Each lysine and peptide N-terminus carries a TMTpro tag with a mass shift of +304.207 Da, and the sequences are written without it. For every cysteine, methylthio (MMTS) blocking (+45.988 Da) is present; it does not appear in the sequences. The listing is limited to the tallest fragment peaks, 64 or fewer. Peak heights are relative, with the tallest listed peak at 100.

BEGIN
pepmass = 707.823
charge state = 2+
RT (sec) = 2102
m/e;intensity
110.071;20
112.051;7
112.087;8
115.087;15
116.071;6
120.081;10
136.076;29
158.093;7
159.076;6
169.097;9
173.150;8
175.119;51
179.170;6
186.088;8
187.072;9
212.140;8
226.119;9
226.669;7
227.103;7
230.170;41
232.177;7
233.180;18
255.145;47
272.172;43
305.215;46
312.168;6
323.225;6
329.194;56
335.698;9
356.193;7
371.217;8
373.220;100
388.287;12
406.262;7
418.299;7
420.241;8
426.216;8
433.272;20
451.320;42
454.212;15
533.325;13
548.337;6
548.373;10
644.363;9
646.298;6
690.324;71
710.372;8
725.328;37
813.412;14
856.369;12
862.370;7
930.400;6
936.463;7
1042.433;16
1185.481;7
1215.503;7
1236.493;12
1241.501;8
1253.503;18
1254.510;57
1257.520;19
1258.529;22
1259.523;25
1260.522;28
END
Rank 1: CVGDMADTPR, almost certain
Modified residues: only the fixed ones; Elemental formula: C50[13C]7H96N14[15N]2O19S3; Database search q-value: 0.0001; Species: Homo sapiens; Order taken from the database: G3-D4, A6-D7
Peak assignments: y1+ at 175.119, y2+ at 272.172, y3+ at 373.220, y6+ at 690.324, y8+ at 862.370, b1+ at 454.212, b4+ at 725.328, b5+ at 856.369, b7+ at 1042.433, y1-NH3+ at 158.093, y2-NH3+ at 255.145, y3-NH3+ at 356.193, a1+ at 426.216, immonium R-NH3 at 112.087, intact tag at 305.215

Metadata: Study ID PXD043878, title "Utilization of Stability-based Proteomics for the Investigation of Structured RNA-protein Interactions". Origin (species): Homo sapiens. Recorded for this sample: strain: LNCaP; material: nuclear lysate. Enzyme: trypsin. Acquisition details: instrument Orbitrap Exploris 480, fragmentation HCD.